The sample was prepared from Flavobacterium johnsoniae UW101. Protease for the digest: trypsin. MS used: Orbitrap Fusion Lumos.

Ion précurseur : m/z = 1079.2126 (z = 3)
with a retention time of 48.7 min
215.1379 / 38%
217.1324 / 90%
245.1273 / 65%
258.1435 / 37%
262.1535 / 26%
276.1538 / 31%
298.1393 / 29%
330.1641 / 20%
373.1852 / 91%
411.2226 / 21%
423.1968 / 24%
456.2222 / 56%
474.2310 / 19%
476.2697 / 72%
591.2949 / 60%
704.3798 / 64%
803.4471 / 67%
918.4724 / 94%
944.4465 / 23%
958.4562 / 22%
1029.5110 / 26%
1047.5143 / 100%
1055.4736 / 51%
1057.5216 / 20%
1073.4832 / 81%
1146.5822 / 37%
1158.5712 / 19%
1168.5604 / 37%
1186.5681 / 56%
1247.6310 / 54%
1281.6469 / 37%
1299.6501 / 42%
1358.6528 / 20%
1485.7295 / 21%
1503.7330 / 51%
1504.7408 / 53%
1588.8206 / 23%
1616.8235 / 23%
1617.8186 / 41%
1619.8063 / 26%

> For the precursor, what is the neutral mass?
The calculation (m/z − 1.00728) × 3 returns 3234.616 Da.

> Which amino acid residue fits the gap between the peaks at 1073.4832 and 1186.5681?
Gap of 113.0849 observed, consistent with residue mass 113.0841 for leucine or isoleucine (L/I).

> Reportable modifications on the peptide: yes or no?
No.

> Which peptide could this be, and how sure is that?
#1 EIGYTSIGHDIIFGLPFQTVEDVIDTVEK	99%

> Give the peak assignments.
215.1379 [a(2)], 217.1324 [internal PF-CO], 245.1273 [internal PF], 258.1435 [y(2)-H2O], 276.1538 [y(2)], 330.1641 [internal TVE], 373.1852 [internal PFQ], 423.1968 [internal IGHD], 474.2310 [internal PFQT], 476.2697 [y(4)], 591.2949 [y(5)], 704.3798 [y(6)], 803.4471 [y(7)], 918.4724 [y(8)], 958.4562 [b(9)], 1029.5110 [y(9)-H2O], 1047.5143 [y(9)], 1055.4736 [b(10)-H2O], 1073.4832 [b(10)], 1146.5822 [y(10)], 1158.5712 [a(11)], 1168.5604 [b(11)-H2O], 1186.5681 [b(11)], 1247.6310 [y(11)], 1281.6469 [b(12)-H2O], 1299.6501 [b(12)], 1358.6528 [y(12)-NH3], 1485.7295 [b(14)-H2O], 1503.7330 [b(14)], 1504.7408 [y(13)-H2O], 1588.8206 [a(15)], 1616.8235 [b(15)], 1617.8186 [b(15) 13C], 1619.8063 [y(14)]

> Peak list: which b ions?
b9, b10, b11, b12, b14 and b15.

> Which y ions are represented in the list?
y2, y4, y5, y6, y7, y8, y9, y10, y11 and y14.

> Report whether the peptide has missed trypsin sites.
Missed cleavages: none.

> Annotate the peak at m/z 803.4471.
m/z 803.4471 is y(7): the last 7 residues (VIDTVEK), charge 1+.